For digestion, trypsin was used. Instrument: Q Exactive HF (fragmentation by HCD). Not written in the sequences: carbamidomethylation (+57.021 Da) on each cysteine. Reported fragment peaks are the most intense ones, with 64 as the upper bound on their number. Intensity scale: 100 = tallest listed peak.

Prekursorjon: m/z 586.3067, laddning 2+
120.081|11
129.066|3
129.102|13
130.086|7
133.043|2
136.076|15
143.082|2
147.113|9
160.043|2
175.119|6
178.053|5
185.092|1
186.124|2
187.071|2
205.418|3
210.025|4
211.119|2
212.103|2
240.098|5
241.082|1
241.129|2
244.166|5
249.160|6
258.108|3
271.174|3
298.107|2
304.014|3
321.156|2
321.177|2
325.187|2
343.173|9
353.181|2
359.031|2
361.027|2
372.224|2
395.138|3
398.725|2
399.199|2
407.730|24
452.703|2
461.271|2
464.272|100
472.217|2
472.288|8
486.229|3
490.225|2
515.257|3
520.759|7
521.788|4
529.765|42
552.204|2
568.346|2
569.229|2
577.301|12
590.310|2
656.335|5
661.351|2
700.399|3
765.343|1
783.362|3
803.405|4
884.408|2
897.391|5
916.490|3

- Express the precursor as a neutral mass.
  The calculation (m/z − 1.00728) × 2 returns 1170.599 Da.

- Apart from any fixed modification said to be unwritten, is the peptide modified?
  No, there is none to report.

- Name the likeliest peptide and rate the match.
    EDARDPVTRL	0.99

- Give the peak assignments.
  271.174 y2-17, 298.107 b3-18, 343.173 DAR internal, 372.224 y3-17, 464.272 y8^2+, 472.217 b4, 520.759 b9^2+, 521.788 y9^2+, 568.346 y5-17, 569.229 b5-18, 577.301 precursor-18^2+, 700.399 y6, 783.362 b7, 884.408 b8

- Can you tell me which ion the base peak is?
  Assignment for m/z 464.272: y8^2+, i.e. the last 8 residues (ARDPVTRL), charge 2+.

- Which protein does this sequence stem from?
  KH domain-containing protein 3 (KHDC3L, Q587J8), residues 208 to 217.

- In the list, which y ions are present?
  y6, y8 and y9.